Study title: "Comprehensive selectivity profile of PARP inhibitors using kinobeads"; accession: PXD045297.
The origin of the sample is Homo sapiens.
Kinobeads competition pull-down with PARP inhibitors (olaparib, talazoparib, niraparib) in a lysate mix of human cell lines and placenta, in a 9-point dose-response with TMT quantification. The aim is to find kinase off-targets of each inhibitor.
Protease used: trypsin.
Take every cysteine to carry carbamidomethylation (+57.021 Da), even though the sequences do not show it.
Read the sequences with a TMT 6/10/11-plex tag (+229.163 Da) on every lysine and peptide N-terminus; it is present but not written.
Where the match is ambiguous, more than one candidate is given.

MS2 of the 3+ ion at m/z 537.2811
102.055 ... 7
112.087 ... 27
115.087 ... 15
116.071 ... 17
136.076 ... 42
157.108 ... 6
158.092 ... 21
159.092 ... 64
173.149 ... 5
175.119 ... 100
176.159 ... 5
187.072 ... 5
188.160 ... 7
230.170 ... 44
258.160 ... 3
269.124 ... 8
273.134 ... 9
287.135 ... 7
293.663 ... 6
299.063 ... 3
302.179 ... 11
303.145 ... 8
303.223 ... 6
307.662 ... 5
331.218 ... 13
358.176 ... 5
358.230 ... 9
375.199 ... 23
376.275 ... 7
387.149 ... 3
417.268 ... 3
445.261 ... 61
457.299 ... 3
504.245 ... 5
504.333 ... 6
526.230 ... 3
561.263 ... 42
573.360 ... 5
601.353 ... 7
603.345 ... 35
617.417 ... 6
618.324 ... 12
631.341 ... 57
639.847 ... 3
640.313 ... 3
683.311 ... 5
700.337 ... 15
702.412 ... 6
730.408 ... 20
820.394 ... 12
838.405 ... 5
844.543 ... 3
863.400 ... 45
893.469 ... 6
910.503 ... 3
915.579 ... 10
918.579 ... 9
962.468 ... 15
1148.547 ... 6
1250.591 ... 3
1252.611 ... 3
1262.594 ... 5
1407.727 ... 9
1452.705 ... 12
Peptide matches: {"TNWVYRGEAER": "99%"}
Modifications: only the fixed ones
Formula: C68[13C]4H109N20[15N]O21
Precursor mass error: +0.2 ppm
Matched intensity: 76%
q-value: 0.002
From protein: Ephrin type-A receptor 2 (EPHA2, P29317)
Taxon: Homo sapiens
Ion assignments:
102.055 ... 7 Imm-E
112.087 ... 27 Imm-R-NH3
115.087 ... 15 n/a
116.071 ... 17 n/a
136.076 ... 42 Imm-Y
157.108 ... 6 y1-H2O
158.092 ... 21 y1-NH3
159.092 ... 64 Imm-W
173.149 ... 5 n/a
175.119 ... 100 y1
176.159 ... 5 n/a
187.072 ... 5 GE internal
188.160 ... 7 n/a
230.170 ... 44 cleaved tag
258.160 ... 3 n/a
269.124 ... 8 n/a
273.134 ... 9 n/a
287.135 ... 7 y2-NH3
293.663 ... 6 n/a
299.063 ... 3 n/a
302.179 ... 11 n/a
303.145 ... 8 n/a
303.223 ... 6 a1
307.662 ... 5 n/a
331.218 ... 13 b1
358.176 ... 5 y3-NH3
358.230 ... 9 n/a
375.199 ... 23 y3
376.275 ... 7 n/a
387.149 ... 3 GEAE internal
417.268 ... 3 a2
445.261 ... 61 b2
457.299 ... 3 n/a
504.245 ... 5 y4
504.333 ... 6 n/a
526.230 ... 3 n/a
561.263 ... 42 y5
573.360 ... 5 n/a
601.353 ... 7 n/a
603.345 ... 35 a3
617.417 ... 6 n/a
618.324 ... 12 b8++
631.341 ... 57 b3
639.847 ... 3 n/a
640.313 ... 3 y10++
683.311 ... 5 n/a
700.337 ... 15 y6-NH3
702.412 ... 6 a4
730.408 ... 20 b4
820.394 ... 12 n/a
838.405 ... 5 n/a
844.543 ... 3 n/a
863.400 ... 45 y7-NH3
893.469 ... 6 b5
910.503 ... 3 n/a
915.579 ... 10 n/a
918.579 ... 9 n/a
962.468 ... 15 y8-NH3
1148.547 ... 6 y9-NH3
1250.591 ... 3 n/a
1252.611 ... 3 n/a
1262.594 ... 5 y10-NH3
1407.727 ... 9 n/a
1452.705 ... 12 n/a